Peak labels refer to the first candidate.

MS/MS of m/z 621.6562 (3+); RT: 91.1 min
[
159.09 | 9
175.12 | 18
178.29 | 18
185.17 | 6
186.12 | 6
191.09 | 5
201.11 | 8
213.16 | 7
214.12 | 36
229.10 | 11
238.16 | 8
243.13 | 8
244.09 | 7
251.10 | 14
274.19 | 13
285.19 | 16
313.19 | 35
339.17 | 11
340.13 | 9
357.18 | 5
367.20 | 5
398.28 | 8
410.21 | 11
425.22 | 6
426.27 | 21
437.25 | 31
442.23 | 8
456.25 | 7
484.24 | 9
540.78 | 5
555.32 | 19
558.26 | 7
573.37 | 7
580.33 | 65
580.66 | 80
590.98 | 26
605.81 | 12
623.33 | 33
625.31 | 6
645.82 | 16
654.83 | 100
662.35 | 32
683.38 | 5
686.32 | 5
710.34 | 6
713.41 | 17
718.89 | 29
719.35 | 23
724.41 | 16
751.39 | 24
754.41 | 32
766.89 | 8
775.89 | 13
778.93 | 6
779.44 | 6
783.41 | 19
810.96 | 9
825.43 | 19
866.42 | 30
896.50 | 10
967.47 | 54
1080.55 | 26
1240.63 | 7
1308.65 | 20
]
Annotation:
175.12,y1 +R
274.19,y2 +V
437.25,y3 +Y
623.33,y4 +W
751.39,y5 +Q
866.42,y6 +D
967.47,y7 +T
484.24,y7^2
1080.55,y8 +L
540.78,y8^2
1308.65,y10 +PM
654.83,y10^2
719.35,y11^2 +E
775.89,y12^2 +I
825.43,y13^2 +V
214.12,b3 +GGV
313.19,b4 +V
426.27,b5 +I
555.32,b6 +E
783.41,b8 +PM
896.50,b9 +L
1240.63,b12 +TDQ
645.82,y10-18^2
710.34,y11-18^2
766.89,y12-18^2
186.12,a3
285.19,a4
398.28,a5
185.17,internal-VI-28
201.11,internal-PM-28
213.16,internal-VI
229.10,internal-PM
243.13,internal-IE
244.09,internal-DQ
558.26,internal-PMLTD
686.32,internal-PMLTDQ
159.09,Imm-W
Interpretation: GGVVIEPMLTDQWYVR
Confidence: near certain, 99%
Modified residues: none
Chemical formula: C85H131N21O24S
Calculated monoisotopic mass: 1861.9397 Da
Precursor error: +3.8 ppm
Intensity explained: 60%
Cleavages seen: 12 of 15
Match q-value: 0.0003
Source protein: Valine--tRNA ligase (valS, Q8XCB3)
Location: 370-385
Organism: Escherichia coli
Precursor neutral mass: 1861.947 Da
Residues the ladder does not order: G1-V3, P7-M8

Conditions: Sample organism: Escherichia coli. Sample details: fraction: peptide SEC fraction 10. The protein sample was treated with trypsin for digestion. Fragmentation: HCD; instrument: Orbitrap Fusion Lumos.